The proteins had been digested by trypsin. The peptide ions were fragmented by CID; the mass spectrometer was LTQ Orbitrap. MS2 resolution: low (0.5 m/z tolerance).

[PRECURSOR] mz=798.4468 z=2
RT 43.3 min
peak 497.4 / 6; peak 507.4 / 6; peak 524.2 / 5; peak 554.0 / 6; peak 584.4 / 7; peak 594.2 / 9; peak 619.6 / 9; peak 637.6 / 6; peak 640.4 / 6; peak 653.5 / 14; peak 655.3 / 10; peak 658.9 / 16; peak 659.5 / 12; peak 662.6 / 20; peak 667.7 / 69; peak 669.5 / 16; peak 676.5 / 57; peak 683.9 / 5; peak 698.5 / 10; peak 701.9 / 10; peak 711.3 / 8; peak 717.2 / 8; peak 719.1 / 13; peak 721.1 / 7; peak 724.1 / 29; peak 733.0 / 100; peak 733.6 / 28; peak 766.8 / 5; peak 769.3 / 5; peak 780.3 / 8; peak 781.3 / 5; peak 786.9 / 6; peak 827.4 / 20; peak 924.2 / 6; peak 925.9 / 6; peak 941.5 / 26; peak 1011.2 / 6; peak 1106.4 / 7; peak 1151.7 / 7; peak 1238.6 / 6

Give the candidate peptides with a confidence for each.
HFKDAVENPLSLLL
Confidence: almost certain

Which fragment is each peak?
y6+: 655.3
b12++: 676.5
b6+: 698.5
b13++: 733.0
y7+: 769.3
b7+: 827.4
b8+: 941.5
b10+: 1151.7
b11+: 1238.6

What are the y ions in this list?
y6 and y7.